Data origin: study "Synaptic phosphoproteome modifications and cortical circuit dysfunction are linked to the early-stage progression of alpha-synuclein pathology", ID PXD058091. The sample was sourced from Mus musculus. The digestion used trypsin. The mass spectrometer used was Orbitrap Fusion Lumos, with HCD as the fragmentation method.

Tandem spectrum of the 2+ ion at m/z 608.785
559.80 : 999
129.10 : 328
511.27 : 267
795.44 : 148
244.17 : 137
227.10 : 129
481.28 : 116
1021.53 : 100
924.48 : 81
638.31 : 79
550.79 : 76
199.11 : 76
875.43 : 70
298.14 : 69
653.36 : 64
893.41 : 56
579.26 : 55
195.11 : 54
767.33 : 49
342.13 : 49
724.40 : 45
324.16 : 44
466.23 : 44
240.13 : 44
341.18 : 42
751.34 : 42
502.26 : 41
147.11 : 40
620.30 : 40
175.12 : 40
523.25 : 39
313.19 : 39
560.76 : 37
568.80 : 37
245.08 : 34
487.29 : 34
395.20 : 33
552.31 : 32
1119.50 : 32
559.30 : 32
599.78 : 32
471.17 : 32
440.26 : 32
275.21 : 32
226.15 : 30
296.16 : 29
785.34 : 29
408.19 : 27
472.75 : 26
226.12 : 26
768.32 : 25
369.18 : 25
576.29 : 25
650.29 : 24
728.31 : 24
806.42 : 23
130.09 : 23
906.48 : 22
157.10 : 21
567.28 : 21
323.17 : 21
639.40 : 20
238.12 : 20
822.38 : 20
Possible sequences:
* PPEAATAPAS(ph)PK	99%
Mods: phosphorylation on S10
Elemental formula: C50H82N13O20P
Theoretical neutral mass: 1215.5537 Da
Protein: Neural cell adhesion molecule 1 (Ncam1, P13595)
Protein positions: 996-1007
Species: Mus musculus
Neutral mass: 1215.555 Da
Specificity: one end was not made by the enzyme
Order not fixed by the main ion series: P8-A9
Explained peaks:
p-H3PO4++: 559.80
y1-H2O+: 129.10
y11-H3PO4++: 511.27
y9-H3PO4+: 795.44
y2+: 244.17
int. PE: 227.10
y5-H3PO4+: 481.28
y11-H3PO4+: 1021.53
y10-H3PO4+: 924.48
b7+: 638.31
int. PE-CO: 199.11
b10-H3PO4+: 875.43
int. PEA: 298.14
y7-H3PO4+: 653.36
y9+: 893.41
y5+: 579.26
b2+: 195.11
y8-H3PO4+: 724.40
b3+: 324.16
b5+: 466.23
int. APA: 240.13
int. ATAP: 341.18
y7+: 751.34
y1+: 147.11
b7-H2O+: 620.30
y3-H3PO4+: 313.19
b4+: 395.20
y6-H3PO4+: 552.31
y11+: 1119.50
p-H2O++: 599.78
y2-H2O+: 226.15
a3+: 296.16
int. PEAA: 369.18
y6+: 650.29
b9+: 806.42
y1-NH3+: 130.09
b6+: 567.28
y8+: 822.38